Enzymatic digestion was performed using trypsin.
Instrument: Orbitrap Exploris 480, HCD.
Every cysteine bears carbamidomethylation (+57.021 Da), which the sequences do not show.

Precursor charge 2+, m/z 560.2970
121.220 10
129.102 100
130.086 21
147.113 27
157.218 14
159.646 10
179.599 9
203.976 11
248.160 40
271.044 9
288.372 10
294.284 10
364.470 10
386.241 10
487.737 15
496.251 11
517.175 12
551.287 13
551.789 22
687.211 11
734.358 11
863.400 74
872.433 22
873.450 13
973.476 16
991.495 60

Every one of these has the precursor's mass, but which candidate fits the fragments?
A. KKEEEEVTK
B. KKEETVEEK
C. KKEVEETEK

It's A: KKEEEEVTK. Tally of matched b and y ions: 9 for A, 7 for B and 7 for C.

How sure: firm, 99%
Peak identities: 129.10 is y1-H2O+; 130.09 is y1-NH3+; 147.11 is y1+; 248.16 is y2+; 386.24 is b3+; 487.74 is y8-NH3++; 496.25 is y8++; 517.18 is internal EEEE; 551.29 is precursor-H2O++; 551.79 is precursor-NH3++; 734.36 is y6+; 863.40 is y7+; 872.43 is b7+; 973.48 is b8+; 991.50 is y8+